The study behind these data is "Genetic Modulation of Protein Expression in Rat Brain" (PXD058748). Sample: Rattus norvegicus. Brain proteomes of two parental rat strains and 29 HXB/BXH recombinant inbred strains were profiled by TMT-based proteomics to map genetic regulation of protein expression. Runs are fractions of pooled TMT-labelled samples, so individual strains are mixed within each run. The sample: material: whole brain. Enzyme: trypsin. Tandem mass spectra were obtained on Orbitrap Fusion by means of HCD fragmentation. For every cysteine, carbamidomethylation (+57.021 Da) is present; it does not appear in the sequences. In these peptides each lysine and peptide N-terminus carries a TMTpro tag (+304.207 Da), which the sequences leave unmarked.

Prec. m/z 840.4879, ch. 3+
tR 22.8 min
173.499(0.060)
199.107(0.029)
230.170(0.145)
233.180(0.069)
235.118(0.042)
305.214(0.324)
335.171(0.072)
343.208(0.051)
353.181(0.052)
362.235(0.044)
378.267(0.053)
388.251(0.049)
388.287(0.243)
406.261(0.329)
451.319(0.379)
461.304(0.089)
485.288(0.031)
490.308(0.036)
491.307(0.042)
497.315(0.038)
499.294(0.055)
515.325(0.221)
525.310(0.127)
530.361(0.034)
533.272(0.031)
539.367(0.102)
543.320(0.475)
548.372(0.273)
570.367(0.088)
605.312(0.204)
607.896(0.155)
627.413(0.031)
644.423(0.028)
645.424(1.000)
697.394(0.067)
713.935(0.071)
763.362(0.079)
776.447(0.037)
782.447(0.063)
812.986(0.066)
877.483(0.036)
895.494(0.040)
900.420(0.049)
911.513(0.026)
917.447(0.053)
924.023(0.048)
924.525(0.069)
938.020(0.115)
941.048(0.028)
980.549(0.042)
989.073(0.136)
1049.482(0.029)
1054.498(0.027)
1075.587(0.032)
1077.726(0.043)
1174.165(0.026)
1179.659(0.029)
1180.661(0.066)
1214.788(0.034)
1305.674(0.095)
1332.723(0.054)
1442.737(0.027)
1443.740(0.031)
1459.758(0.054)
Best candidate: THPGPTPTPDHKPPK
Confidence: 0.99
Elemental formula: C96[13C]21H186N24[15N]6O30
Error: -2.3 ppm
Share of listed intensity explained: 70%
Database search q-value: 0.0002
Protein's organism: Rattus norvegicus
Measured neutral mass: 2518.442 Da
Order not shown by the fragments: P3-G4, P5-T6, P7-T8, P9-D10
Annotated peaks:
m/z 645.424: y3
m/z 543.320: b2
m/z 451.319: y1
m/z 406.261: b1
m/z 305.214: intact tag
m/z 548.372: y2
m/z 515.325: a2
m/z 607.896: y5^2
m/z 989.073: y13^2
m/z 525.310: b2-H2O
m/z 938.020: b12^2
m/z 539.367: y4^2
m/z 1305.674: b10
m/z 570.367: int HK
m/z 713.935: y7^2
m/z 697.394: b4
m/z 812.986: y9^2
m/z 782.447: int PDHK
m/z 378.267: a1
m/z 353.181: int PGPT
m/z 1077.726: y4
m/z 235.118: int HP
m/z 980.549: int PTPDHK
m/z 895.494: b6
m/z 877.483: b6-H2O
m/z 1214.788: y5
m/z 530.361: y2-H2O
m/z 1075.587: b8-H2O
m/z 627.413: y3-H2O
m/z 1443.740: b11 isotope
m/z 199.107: int PT
m/z 1442.737: b11